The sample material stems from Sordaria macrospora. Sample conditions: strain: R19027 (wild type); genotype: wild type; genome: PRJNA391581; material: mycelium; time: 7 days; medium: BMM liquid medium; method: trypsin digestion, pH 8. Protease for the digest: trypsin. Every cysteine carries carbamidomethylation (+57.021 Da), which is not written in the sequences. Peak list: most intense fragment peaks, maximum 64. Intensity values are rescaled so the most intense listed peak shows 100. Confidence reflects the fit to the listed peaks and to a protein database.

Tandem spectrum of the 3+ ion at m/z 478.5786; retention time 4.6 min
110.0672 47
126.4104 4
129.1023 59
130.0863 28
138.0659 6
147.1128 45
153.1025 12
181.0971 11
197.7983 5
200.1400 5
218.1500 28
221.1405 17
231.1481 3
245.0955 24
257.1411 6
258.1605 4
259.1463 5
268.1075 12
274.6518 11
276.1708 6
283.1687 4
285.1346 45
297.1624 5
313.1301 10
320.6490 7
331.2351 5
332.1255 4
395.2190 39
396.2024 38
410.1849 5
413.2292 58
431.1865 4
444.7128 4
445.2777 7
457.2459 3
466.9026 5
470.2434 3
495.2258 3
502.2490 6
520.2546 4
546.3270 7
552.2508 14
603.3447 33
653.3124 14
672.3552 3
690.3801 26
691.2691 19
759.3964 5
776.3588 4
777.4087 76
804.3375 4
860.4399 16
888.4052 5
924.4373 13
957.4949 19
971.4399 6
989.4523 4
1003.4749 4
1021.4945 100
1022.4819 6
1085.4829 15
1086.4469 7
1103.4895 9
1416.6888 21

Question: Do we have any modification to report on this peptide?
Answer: Yes. Modification list: oxidation on M5.

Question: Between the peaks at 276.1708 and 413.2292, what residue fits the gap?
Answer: The interval measures 137.0584 and matches histidine (H), residue mass 137.0589.

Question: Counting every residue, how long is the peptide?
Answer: 13 residues.

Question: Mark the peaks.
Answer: 147.1128 (y1 +K), 218.1500 (y2 +A), 331.2351 (y3 +L), 445.2777 (y4 +N), 546.3270 (y5 +T), 603.3447 (y6 +G), 690.3801 (y7 +S), 777.4087 (y8 +S), 924.4373 (y9 +M[+15.9949]), 1021.4945 (y10 +P), 653.3124 (y12²⁺ +FH), 276.1708 (b2 +KF), 413.2292 (b3 +H), 888.4052 (b8), 444.7128 (b8²⁺), 989.4523 (b9 +T), 495.2258 (b9²⁺), 1103.4895 (b10 +N), 552.2508 (b10²⁺), 129.1023 (y1-H2O), 130.0863 (y1-NH3), 200.1400 (y2-H2O), 759.3964 (y8-H2O), 957.4949 (y10-CH4SO), 1003.4749 (y10-H2O), 502.2490 (y10-H2O²⁺), 258.1605 (b2-H2O), 259.1463 (b2-NH3), 395.2190 (b3-H2O), 396.2024 (b3-NH3), 320.6490 (b5-NH3²⁺), 971.4399 (b9-H2O), 1085.4829 (b10-H2O), 457.2459 (precursor-CH4SO³⁺), 245.0955 (int. PM[+15.9949]), 257.1411 (int. FH-CO), 285.1346 (int. FH), 332.1255 (int. PM[+15.9949]S)

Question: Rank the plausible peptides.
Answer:
#1 KFHPM[+15.9949]SSGTNLAK	0.99